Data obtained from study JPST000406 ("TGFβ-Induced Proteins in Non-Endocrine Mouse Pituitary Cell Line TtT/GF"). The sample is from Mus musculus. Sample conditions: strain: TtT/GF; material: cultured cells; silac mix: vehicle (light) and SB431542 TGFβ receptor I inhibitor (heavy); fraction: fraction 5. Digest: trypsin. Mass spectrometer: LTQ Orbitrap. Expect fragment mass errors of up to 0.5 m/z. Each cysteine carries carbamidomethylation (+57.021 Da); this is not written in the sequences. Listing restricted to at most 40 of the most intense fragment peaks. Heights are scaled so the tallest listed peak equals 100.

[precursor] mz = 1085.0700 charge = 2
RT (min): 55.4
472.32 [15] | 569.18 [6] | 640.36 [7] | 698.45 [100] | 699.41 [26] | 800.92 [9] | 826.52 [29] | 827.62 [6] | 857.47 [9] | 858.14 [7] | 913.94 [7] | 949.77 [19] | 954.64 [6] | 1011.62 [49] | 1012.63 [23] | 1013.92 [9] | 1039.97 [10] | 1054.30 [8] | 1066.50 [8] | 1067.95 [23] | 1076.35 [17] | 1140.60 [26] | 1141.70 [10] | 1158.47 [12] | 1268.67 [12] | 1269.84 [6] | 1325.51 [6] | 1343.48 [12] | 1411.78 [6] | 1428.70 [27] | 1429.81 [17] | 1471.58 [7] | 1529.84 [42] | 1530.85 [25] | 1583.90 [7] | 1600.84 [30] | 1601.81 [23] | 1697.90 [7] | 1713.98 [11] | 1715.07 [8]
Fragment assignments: 698.45: y6 | 1011.62: y9 | 1529.84: y13 | 1600.84: y14 | 826.52: y7 | 1428.70: y12 | 1140.60: y10 | 699.41: y6 13C | 1530.85: y13 13C | 1601.81: y14 13C | 1012.63: y9 13C | 949.77: y17²⁺ | 1076.35: prec-H2O²⁺ | 1429.81: y12 13C | 472.32: y4 | 1343.48: b13 | 1268.67: y11 | 1158.47: b11 | 1713.98: y15 | 1141.70: y10 13C | 800.92: y14²⁺ | 1013.92: y18²⁺ | 857.47: y15²⁺ | 1715.07: y15 13C | 1471.58: b14 | 1697.90: b16 | 913.94: y16²⁺ | 1583.90: y14-NH3 | 640.36: b7 | 1411.78: y12-NH3 | 954.64: y8 | 827.62: y7 13C | 1269.84: y11 13C | 1325.51: b13-H2O
Possible peptides:
1) AAEALLATCQEGQKPEILAR | almost certain, 99%
Modified residues: only the fixed ones
Error: -0.2 ppm
Backbone bonds with an ion: 14 of 19
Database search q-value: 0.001
Protein match: Nesprin-3 (Syne3, Q4FZC9)
Residues: 67-86
Order not fixed by the main ion series: P15-E16, I17-R20